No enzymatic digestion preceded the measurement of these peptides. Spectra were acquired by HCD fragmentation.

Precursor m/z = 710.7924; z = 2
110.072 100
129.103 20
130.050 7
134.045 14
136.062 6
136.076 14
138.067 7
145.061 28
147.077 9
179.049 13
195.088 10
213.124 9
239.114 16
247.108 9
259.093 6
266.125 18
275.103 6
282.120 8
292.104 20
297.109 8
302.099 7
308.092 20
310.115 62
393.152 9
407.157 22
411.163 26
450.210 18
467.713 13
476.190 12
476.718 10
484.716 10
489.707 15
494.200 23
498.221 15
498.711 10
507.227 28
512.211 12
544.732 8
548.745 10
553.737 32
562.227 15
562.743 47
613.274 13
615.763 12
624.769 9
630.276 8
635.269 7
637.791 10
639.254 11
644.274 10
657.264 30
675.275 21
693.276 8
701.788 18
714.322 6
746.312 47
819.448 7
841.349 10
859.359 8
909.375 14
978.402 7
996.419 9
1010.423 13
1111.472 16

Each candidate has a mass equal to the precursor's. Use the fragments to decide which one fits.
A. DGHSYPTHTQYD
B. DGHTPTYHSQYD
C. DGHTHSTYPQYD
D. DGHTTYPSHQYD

DGHTTYPSHQYD (D). Matched b and y fragment ions: 10 for A, 12 for B, 11 for C and 17 for D.

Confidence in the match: firm
Identified fragments:
110.072  imm H
310.115  b(3)
562.743  b(10)^2+
746.312  y(6)
553.737  b(10)-H2O^2+
657.264  b(6)-H2O
145.061  a(2)
411.163  b(4)
494.200  b(5)-H2O
407.157  y(3)-H2O
675.275  b(6)
292.104  b(3)-H2O
450.210  PSHQ internal
701.788  p-H2O^2+
266.125  HQ internal
239.114  HT internal
1111.472  y(9)
489.707  b(9)-H2O^2+
562.227  y(4)
909.375  y(7)
136.076  imm Y
134.045  y(1)
1010.423  y(8)
613.274  PSHQY internal
615.763  y(10)-H2O^2+
512.211  b(5)
841.349  b(8)-H2O
498.711  b(9)^2+
195.088  GH internal
644.274  b(11)^2+
996.419  b(9)
393.152  b(4)-H2O
624.769  y(10)^2+
297.109  y(2)
859.359  b(8)
282.120  a(3)
978.402  b(9)-H2O
635.269  b(11)-H2O^2+